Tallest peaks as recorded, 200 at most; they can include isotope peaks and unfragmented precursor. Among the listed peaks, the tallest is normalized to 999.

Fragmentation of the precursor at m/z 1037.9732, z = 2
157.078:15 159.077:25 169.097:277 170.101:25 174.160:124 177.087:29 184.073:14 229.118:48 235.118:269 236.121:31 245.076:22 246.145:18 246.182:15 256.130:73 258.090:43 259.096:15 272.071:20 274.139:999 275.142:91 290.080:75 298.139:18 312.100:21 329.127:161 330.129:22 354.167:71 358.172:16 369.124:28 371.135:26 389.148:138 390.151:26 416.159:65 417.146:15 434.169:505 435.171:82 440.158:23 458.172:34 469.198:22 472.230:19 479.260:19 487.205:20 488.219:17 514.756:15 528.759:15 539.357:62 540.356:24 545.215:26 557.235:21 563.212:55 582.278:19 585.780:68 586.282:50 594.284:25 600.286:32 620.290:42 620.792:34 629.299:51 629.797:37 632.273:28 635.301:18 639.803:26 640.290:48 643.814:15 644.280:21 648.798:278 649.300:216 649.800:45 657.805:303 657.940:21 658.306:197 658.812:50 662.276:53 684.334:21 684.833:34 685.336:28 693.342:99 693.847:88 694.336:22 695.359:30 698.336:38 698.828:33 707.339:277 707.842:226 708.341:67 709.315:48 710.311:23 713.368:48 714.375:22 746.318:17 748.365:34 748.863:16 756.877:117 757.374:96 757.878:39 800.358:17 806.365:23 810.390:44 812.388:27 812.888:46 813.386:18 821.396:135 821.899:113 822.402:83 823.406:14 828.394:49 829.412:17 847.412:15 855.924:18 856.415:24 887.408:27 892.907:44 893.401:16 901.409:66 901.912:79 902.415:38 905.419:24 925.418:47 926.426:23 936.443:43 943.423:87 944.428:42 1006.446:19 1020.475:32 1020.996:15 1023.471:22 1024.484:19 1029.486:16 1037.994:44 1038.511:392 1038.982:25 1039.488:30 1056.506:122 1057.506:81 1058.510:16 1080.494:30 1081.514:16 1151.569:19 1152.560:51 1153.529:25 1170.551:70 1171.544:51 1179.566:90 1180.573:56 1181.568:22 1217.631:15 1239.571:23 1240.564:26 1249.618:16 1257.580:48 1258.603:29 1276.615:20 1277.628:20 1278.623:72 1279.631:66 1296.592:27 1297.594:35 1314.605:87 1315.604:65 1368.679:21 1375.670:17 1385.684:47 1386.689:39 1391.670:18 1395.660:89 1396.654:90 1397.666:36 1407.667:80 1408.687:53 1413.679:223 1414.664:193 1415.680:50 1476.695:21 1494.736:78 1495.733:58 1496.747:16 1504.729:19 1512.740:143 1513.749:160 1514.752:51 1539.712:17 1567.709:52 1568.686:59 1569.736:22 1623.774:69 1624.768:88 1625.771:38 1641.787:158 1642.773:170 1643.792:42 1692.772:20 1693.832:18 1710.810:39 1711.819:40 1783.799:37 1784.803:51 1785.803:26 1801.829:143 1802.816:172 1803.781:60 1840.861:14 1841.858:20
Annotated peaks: {"274.139": "y(3)", "434.169": "y(4)", "657.805": "b(12)(2+)", "648.798": "b(12)-H2O(2+)", "707.339": "b(13)(2+)", "169.097": "int(PA)", "235.118": "b(2)", "707.842": "b(13)(2+) M+1", "1413.679": "b(13)", "649.300": "b(12)-H2O(2+) M+1", "658.306": "b(12)(2+) M+1", "329.127": "int(C(cam)PA)", "1513.749": "b(14) M+1", "1641.787": "b(15)", "1801.829": "b(16)", "1512.740": "b(14)", "389.148": "int(VEC(cam))", "821.396": "b(15)(2+)", "1056.506": "b(9)", "756.877": "b(14)(2+)", "821.899": "b(15)(2+) M+1", "757.374": "b(14)(2+) M+1", "275.142": "y(3) M+1", "1396.654": "b(13)-NH3", "1395.660": "b(13)-H2O", "1624.768": "b(15)-NH3", "943.423": "b(8)", "1314.605": "b(12)", "822.402": "b(15)(2+) M+2", "435.171": "y(4) M+1", "1057.506": "b(9) M+1", "901.912": "b(16)(2+) M+1", "1494.736": "b(14)-H2O", "290.080": "int(EC(cam))", "256.130": "y(3)-H2O", "354.167": "b(3)-H2O", "1170.551": "b(10)", "1623.774": "b(15)-H2O", "585.780": "b(10)(2+)", "708.341": "b(13)(2+) M+2", "901.409": "b(16)(2+)", "416.159": "y(4)-H2O", "1315.604": "b(12) M+1", "1495.733": "b(14)-H2O M+1", "563.212": "y(5)", "662.276": "y(6)", "1171.544": "b(10) M+1", "1784.803": "b(16)-NH3", "629.299": "b(11)(2+)", "1514.752": "b(14) M+2", "658.812": "b(12)(2+) M+2", "586.282": "b(10)(2+) M+1", "828.394": "b(7)", "713.368": "b(6)", "229.118": "int(DI)", "1257.580": "b(11)", "925.418": "b(8)-H2O", "1385.684": "a(13)", "812.888": "b(15)-NH3(2+)", "649.800": "b(12)-H2O(2+) M+2", "810.390": "b(7)-H2O", "258.090": "int(C(cam)P)", "620.290": "b(11)-H2O(2+)", "944.428": "b(8) M+1", "1386.689": "a(13) M+1", "757.878": "b(14)(2+) M+2", "902.415": "b(16)(2+) M+2", "698.336": "b(13)-H2O(2+)", "1625.771": "b(15)-NH3 M+1", "1783.799": "b(16)-H2O", "629.797": "b(11)(2+) M+1", "1397.666": "b(13)-NH3 M+1", "1297.594": "b(12)-H2O M+1", "458.172": "int(EC(cam)PA)", "748.365": "b(14)-NH3(2+)", "620.792": "b(11)-H2O(2+) M+1", "698.828": "b(13)-NH3(2+)", "600.286": "b(5)", "236.121": "b(2) M+1", "695.359": "b(6)-H2O", "177.087": "y(2)", "1296.592": "b(12)-H2O", "812.388": "b(15)-H2O(2+)", "1240.564": "b(11)-NH3", "371.135": "int(VEC(cam)-H2O)", "390.151": "int(VEC(cam)) M+1", "1785.803": "b(16)-NH3 M+1", "1153.529": "b(10)-NH3", "159.077": "y(2)-H2O", "170.101": "int(PA) M+1", "926.426": "b(8)-H2O M+1", "1239.571": "b(11)-H2O", "714.375": "b(6) M+1", "330.129": "int(C(cam)PA) M+1", "469.198": "b(4)-H2O", "272.071": "int(EC(cam)-H2O)", "487.205": "b(4)", "582.278": "b(5)-H2O", "479.260": "int(HDII)", "813.386": "b(15)-NH3(2+) M+1", "488.219": "int(VVEC(cam))", "800.358": "y(8)-H2O", "748.863": "b(14)-NH3(2+) M+1", "1496.747": "b(14)-H2O M+2", "1058.510": "b(9) M+2", "358.172": "int(NSGV)", "528.759": "b(9)(2+)", "259.096": "int(C(cam)P) M+1"}
ID: HPHDIIDDINSGVVEC(cam)PAS
How sure: 0.99
Next best: -
Modified residues: carbamidomethylation on C16
Monoisotopic mass: 2073.9426 Da
Share of listed intensity explained: 71%
Backbone bonds with an ion: 15 of 18
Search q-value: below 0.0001
Observed mass: 2073.932 Da
Order not shown by the fragments: H1-P2, H3-D4, A18-S19

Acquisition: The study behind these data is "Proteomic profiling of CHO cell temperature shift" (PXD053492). The biological source of the sample is Cricetulus griseus. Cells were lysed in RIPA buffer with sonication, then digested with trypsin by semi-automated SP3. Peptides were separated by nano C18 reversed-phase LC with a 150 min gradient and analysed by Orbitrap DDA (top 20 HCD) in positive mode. Conditions of this sample: strain: CHO-K1 (monoclonal antibody producing); material: cells; medium: SFM-II; treatment: temperature shift to 31 °C. Digestion protease: trypsin. Instrument: Orbitrap Eclipse (fragmentation by HCD).